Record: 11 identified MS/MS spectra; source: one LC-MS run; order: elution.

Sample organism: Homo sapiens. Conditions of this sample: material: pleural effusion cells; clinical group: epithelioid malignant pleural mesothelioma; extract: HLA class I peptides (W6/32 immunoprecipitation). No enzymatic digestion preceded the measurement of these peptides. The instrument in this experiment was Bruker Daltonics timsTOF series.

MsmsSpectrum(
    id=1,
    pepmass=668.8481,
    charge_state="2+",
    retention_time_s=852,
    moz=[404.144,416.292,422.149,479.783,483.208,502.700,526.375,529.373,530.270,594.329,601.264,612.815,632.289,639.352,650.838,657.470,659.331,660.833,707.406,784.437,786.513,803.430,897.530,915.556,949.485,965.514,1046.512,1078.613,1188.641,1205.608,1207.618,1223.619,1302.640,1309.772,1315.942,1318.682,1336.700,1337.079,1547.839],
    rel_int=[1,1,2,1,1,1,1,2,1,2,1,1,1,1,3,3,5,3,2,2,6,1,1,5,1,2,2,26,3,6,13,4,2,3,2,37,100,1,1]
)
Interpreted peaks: 416.292: y3; 529.373: y4; 657.470: y5; 786.513: y6; 915.556: y7; 1078.613: y8; 422.149: b3; 1205.608: b9; 897.530: y7-18; 404.144: b3-18; 1336.700: precursor; 526.375: internal KIRK
Proposed peptide: EEYEEKIRKL - 99%
Cleavages seen: 7 of 9 | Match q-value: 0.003 | Protein's organism: Homo sapiens

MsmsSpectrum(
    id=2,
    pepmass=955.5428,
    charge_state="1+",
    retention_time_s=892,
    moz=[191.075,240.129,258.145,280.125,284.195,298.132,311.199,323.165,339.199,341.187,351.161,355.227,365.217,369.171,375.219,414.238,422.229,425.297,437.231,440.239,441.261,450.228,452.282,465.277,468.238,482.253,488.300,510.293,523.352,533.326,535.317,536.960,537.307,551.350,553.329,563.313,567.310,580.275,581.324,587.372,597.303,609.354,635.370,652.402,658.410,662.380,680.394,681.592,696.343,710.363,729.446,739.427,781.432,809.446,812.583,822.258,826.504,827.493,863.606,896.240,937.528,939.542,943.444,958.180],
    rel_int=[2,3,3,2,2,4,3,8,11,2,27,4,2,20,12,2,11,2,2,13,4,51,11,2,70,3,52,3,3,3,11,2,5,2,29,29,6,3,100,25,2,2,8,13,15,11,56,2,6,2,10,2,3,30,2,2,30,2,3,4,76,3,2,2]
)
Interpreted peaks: 375.219: y3; 488.300: y4; 587.372: y5; 658.410: y6; 729.446: y7; 826.504: y8; 298.132: b3; 369.171: b4; 468.238: b5; 581.324: b6; 680.394: b7; 809.446: b8; 258.145: y2-18; 351.161: b4-18; 450.228: b5-18; 563.313: b6-18; 662.380: b7-18; 553.329: a6; 652.402: a7; 781.432: a8; 937.528: precursor-18; 240.129: internal PAA; 284.195: internal AVI; 339.199: internal PAAV; 355.227: internal AAVI; 441.261: internal VIVE; 452.282: internal PAAVI; 551.350: internal PAAVIV
Proposed peptide: EPAAVIVEK - 99%
Cleavages seen: 8 of 8 | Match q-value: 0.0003 | Protein's organism: Homo sapiens

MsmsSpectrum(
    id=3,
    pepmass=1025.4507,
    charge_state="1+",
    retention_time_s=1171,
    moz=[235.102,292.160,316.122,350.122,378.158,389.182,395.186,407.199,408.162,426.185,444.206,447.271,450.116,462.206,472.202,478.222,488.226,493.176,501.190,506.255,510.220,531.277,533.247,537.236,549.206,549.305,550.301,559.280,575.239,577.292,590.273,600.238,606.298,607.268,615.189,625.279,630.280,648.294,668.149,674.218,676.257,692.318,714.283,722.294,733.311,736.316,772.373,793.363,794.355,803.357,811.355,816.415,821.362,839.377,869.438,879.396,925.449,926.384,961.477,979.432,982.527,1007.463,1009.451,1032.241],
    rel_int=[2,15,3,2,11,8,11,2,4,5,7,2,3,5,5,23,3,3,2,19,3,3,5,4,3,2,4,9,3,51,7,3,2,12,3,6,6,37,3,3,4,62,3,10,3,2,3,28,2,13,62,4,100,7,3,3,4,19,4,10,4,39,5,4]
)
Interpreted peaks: 648.294: y5; 811.355: y6; 926.384: y7; 378.158: b3; 506.255: b4; 577.292: b5; 692.318: b6; 821.362: b7; 316.122: y2-18; 630.280: y5-18; 559.280: b5-18; 803.357: b7-18; 549.305: a5; 793.363: a7; 292.160: internal YK; 444.206: internal KADE; 478.222: internal DYKA; 794.355: a7 M+1
Proposed peptide: VDYKADEW - 99%
Cleavages seen: 7 of 7 | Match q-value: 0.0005

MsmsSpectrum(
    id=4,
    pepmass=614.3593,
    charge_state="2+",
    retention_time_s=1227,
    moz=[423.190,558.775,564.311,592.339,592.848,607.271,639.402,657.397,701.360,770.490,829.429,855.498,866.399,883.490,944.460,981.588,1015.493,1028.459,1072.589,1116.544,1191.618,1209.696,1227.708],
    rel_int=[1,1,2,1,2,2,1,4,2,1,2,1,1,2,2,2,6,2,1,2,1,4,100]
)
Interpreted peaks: 657.397: y6; 770.490: y7; 883.490: b8; 855.498: a8; 1227.708: precursor
Proposed peptide: ETARIAQLVAR - 90%
Cleavages seen: 3 of 10 | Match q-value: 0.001 | Protein's organism: Homo sapiens

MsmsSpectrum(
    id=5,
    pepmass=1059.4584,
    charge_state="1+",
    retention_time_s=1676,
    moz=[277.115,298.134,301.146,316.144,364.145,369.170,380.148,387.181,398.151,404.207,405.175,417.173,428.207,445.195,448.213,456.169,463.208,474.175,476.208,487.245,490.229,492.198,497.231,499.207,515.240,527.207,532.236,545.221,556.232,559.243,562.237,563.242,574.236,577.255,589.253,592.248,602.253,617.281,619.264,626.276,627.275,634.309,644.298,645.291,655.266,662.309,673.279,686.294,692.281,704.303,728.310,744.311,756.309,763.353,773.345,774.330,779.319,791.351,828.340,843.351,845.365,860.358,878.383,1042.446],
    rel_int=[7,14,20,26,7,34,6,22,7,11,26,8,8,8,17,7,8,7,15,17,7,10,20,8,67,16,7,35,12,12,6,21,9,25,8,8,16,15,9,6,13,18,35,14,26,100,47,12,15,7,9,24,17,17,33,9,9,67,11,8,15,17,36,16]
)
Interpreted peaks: 398.151: y3; 545.221: y4; 673.279: y5; 744.311: y6; 845.365: y7; 316.144: b3; 387.181: b4; 515.240: b5; 662.309: b6; 791.351: b7; 878.383: b8; 380.148: y3-18; 527.207: y4-18; 655.266: y5-18; 828.340: y7-17; 369.170: b4-18; 497.231: b5-18; 644.298: b6-18; 645.291: b6-17; 773.345: b7-18; 774.330: b7-17; 860.358: b8-18; 487.245: a5; 634.309: a6; 763.353: a7; 1042.446: precursor-17; 277.115: internal FE; 301.146: internal TAQ; 364.145: internal FES; 405.175: internal QFE; 448.213: internal TAQF; 476.208: internal AQFE; 492.198: internal QFES
Proposed peptide: DVTAQFESY - 99%
Cleavages seen: 7 of 8 | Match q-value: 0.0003 | Protein's organism: Homo sapiens

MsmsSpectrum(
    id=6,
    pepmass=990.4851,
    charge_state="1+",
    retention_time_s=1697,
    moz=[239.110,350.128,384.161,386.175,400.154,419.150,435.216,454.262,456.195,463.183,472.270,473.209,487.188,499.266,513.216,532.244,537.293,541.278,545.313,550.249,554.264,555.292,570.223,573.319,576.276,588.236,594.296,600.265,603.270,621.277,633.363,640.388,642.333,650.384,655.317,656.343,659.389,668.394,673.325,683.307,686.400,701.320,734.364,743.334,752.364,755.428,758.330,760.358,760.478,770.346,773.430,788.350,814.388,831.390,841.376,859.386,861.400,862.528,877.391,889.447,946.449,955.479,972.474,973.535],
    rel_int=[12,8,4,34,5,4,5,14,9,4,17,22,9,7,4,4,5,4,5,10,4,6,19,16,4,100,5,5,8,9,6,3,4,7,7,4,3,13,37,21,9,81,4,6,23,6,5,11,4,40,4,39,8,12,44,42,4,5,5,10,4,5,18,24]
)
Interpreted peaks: 752.364: y7; 239.110: b2; 386.175: b3; 473.209: b4; 588.236: b5; 701.320: b6; 788.350: b7; 859.386: b8; 734.364: y7-18; 570.223: b5-18; 683.307: b6-18; 770.346: b7-18; 841.376: b8-18; 673.325: a6; 760.358: a7; 831.390: a8; 972.474: precursor-18; 350.128: internal FSD; 487.188: internal HFSD
Proposed peptide: THFSDISAL - 99%
Cleavages seen: 7 of 8 | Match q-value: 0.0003 | Protein's organism: Homo sapiens

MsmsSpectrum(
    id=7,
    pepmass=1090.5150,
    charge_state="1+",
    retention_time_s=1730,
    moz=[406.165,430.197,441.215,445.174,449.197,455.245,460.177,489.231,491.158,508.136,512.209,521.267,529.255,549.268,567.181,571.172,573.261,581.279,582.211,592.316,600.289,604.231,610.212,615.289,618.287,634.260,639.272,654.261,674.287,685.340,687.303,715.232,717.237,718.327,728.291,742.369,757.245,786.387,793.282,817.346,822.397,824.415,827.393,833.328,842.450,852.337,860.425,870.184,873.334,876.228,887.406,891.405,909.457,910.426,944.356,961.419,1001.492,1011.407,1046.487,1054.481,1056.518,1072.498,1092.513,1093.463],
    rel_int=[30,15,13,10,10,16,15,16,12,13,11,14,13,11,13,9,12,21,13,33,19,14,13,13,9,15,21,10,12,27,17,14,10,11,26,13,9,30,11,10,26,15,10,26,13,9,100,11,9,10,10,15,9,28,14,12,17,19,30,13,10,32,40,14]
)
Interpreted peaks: 406.165: y3; 860.425: y7; 685.340: b6; 822.397: b7; 909.457: b8; 891.405: b8-18; 1072.498: precursor-18; 592.316: internal PPLFH
Proposed peptide: ETPPLFHSY - 90%
Cleavages seen: 4 of 8 | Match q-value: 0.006 | Protein's organism: Homo sapiens

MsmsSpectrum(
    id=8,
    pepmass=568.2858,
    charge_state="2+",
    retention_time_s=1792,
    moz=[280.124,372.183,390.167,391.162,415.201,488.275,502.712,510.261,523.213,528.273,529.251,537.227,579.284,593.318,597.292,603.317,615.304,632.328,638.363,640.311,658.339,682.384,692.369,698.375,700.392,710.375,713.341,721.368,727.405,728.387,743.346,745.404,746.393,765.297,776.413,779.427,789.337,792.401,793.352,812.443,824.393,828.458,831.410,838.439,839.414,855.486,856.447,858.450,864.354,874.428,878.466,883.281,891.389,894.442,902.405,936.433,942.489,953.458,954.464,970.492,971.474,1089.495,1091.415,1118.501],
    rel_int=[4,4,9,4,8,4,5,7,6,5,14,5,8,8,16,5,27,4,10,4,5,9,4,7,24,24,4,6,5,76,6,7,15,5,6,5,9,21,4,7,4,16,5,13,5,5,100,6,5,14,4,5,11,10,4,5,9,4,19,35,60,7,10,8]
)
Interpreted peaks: 280.124: y2; 721.368: y6; 415.201: b3; 528.273: b4; 615.304: b5; 728.387: b6; 856.447: b7; 970.492: b8; 391.162: y3-17; 510.261: b4-18; 597.292: b5-18; 710.375: b6-18; 838.439: b7-18; 839.414: b7-17; 953.458: b8-17; 700.392: a6; 828.458: a7; 942.489: a8
Proposed peptide: EERLSIQNF - 99%
Cleavages seen: 6 of 8 | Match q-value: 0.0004 | Protein's organism: Homo sapiens

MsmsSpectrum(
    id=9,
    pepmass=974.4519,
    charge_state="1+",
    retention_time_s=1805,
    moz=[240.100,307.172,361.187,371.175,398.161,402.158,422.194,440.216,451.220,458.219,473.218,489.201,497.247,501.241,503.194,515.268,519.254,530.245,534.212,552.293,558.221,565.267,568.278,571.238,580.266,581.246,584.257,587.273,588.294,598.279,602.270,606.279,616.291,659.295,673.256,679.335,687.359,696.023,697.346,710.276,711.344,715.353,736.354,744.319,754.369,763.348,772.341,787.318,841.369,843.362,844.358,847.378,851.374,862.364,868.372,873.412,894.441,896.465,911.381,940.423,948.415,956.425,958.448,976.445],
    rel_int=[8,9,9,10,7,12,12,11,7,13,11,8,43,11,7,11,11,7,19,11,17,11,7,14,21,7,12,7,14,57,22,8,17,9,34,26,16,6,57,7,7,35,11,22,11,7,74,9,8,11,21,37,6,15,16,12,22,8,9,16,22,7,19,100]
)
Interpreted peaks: 679.335: y6; 736.354: y7; 873.412: y8; 558.221: b5; 673.256: b6; 772.341: b7; 843.362: b8; 530.245: a5; 956.425: precursor-18
Proposed peptide: THGDFDVAL - 98%
Cleavages seen: 7 of 8 | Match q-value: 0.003 | Protein's organism: Homo sapiens

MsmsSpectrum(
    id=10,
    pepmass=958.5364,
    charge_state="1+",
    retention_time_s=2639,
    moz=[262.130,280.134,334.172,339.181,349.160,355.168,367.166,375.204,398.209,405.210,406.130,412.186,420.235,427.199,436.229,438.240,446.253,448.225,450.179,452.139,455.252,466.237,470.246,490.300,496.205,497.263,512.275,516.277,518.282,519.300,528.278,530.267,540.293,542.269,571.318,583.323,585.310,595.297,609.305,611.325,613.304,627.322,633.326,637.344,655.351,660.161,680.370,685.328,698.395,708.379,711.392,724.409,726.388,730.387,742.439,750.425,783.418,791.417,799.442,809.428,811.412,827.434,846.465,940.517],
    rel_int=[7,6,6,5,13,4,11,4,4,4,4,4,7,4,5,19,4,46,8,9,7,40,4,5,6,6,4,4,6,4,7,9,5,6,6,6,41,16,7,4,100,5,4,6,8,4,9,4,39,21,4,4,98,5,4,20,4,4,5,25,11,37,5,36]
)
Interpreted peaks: 367.166: b4; 466.237: b5; 613.304: b6; 726.388: b7; 827.434: b8; 349.160: b4-18; 448.225: b5-18; 595.297: b6-18; 708.379: b7-18; 809.428: b8-18; 438.240: a5; 585.310: a6; 698.395: a7; 799.442: a8; 940.517: precursor-18; 334.172: internal SVF; 405.210: internal ASVF
Proposed peptide: HAASVFLTL - 99%
Cleavages seen: 5 of 8 | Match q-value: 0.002 | Protein's organism: Homo sapiens

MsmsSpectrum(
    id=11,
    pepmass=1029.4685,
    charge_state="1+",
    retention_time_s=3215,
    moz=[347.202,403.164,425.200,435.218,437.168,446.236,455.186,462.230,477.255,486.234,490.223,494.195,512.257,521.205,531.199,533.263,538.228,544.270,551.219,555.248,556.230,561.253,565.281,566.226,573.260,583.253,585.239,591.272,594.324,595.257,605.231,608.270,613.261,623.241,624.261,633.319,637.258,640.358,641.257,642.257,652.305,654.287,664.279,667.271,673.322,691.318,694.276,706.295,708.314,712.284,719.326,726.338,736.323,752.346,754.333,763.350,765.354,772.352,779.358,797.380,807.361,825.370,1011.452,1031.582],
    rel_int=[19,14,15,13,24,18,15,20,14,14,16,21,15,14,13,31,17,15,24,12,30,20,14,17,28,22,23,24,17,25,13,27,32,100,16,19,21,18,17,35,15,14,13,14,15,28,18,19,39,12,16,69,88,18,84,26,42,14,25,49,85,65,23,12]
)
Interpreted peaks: 446.236: y4; 765.354: y7; 437.168: b4; 641.257: b6; 754.333: b7; 825.370: b8; 566.226: b5-18; 623.241: b6-18; 736.323: b7-18; 807.361: b8-18; 613.261: a6; 726.338: a7; 797.380: a8; 1011.452: precursor-18
Proposed peptide: TYDGFGLAW - 99%
Cleavages seen: 6 of 8 | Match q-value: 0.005 | Protein's organism: Homo sapiens